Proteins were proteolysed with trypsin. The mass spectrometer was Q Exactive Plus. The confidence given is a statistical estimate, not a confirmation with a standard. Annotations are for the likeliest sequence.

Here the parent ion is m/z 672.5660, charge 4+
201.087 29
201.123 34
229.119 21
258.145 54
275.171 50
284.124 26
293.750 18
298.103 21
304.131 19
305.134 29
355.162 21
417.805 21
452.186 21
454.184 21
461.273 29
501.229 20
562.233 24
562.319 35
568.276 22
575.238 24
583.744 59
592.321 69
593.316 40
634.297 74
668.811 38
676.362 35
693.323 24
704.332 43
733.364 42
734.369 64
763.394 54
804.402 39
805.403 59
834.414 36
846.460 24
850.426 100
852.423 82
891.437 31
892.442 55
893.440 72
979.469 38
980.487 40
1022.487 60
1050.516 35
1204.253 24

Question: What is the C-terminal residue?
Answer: Lysine, i.e. K.

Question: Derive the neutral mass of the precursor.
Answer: In daltons, 2686.235, from (m/z − 1.00728) × 4.

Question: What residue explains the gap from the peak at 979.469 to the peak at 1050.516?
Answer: The match is alanine (A): gap 71.047, residue mass 71.037.

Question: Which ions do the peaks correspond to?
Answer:
y2 +QK 275.171
y4 +SV 461.273
y5 +T 562.319
y6 +N 676.362
y7 +S 763.394
y8 +S 850.426
y9 +E 979.469
y10 +A 1050.516
b2 +VE 229.119
b8 852.423
b11 2+ +PDA 568.276
b13 2+ +SN 668.811
b14 2+ +A 704.332
y2-NH3 258.145
b8-H2O 834.414
a2 201.123
int PDA 284.124

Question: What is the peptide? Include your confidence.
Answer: VEDKGHSVPDASNAETAESSNTSVQK - 99%